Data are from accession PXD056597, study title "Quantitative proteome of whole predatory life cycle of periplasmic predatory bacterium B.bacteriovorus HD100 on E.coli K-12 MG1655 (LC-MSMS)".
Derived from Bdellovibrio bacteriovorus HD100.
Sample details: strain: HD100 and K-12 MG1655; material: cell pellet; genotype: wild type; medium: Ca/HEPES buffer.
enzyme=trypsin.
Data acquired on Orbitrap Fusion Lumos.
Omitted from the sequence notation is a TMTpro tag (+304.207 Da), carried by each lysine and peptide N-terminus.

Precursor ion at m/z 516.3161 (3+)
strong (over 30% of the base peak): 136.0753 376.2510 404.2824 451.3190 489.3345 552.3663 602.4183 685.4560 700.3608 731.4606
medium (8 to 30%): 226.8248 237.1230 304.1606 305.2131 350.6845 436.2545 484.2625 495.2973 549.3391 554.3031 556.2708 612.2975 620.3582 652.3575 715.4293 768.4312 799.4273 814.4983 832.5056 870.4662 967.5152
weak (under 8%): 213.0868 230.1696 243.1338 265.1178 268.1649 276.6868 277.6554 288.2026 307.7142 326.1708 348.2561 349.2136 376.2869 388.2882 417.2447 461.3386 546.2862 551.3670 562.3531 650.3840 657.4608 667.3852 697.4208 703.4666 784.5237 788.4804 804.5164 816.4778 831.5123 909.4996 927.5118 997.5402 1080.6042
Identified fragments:
451.3190	y1 +K
552.3663	y2 +T
276.6868	y2²⁺
715.4293	y3 +Y
816.4778	y4 +T
376.2510	b1 +A
489.3345	b2 +I
602.4183	b3 +L
731.4606	b4 +E
832.5056	b5 +T
697.4208	y3-H2O
349.2136	y3-H2O²⁺
927.5118	y5-H2O
814.4983	b5-H2O
348.2561	a1
461.3386	a2
703.4666	a4
804.5164	a5
237.1230	TY-CO internal
243.1338	LE internal
265.1178	TY internal
136.0753	Y immonium
305.2131	whole tag
Sequence: AILETYTK - 99%
Modified residues: only the fixed ones
Precursor error: +0.1 ppm
Share of listed intensity explained: 58%
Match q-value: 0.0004
Neutral mass: 1545.926 Da
Order not shown by the fragments: none